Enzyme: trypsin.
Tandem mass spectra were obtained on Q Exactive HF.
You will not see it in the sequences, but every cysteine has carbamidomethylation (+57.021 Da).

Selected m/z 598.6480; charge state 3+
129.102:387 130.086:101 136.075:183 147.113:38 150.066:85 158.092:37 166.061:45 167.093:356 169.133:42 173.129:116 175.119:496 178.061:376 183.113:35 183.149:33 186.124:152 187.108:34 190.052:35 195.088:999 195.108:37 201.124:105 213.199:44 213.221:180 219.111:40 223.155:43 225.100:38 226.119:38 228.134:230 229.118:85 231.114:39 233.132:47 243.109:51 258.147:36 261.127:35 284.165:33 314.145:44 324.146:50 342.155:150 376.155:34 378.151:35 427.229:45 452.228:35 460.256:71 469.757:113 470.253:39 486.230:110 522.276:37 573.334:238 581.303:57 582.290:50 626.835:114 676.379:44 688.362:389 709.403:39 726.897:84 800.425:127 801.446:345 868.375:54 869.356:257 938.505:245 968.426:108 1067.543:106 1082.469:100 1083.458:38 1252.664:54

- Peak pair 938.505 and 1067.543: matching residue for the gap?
  The interval measures 129.038 and matches glutamate (E), residue mass 129.043.

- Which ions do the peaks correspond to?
  158.092 y1-17, 167.093 a2, 173.129 TV-28 internal, 175.119 y1, 183.113 TV-18 internal, 186.124 GK internal, 195.088 b2, 201.124 TV internal, 229.118 ID internal, 258.147 KE internal, 324.146 b3-18, 342.155 b3, 452.228 GKEH internal, 460.256 y4, 469.757 y8^2+, 573.334 y5, 626.835 y11^2+, 676.379 y12^2+, 688.362 y6, 726.897 y13^2+, 800.425 y14^2+, 801.446 y7, 938.505 y8, 1067.543 y9, 1252.664 y11

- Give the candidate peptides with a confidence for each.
  GHFTVGKEHIDLVADR (high, 99%)

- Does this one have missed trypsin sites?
  Total missed: 1 (after K7).

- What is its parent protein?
  Tubulin alpha chain (DPMN_057971, A0A9D4HCW2), residues 107 to 122.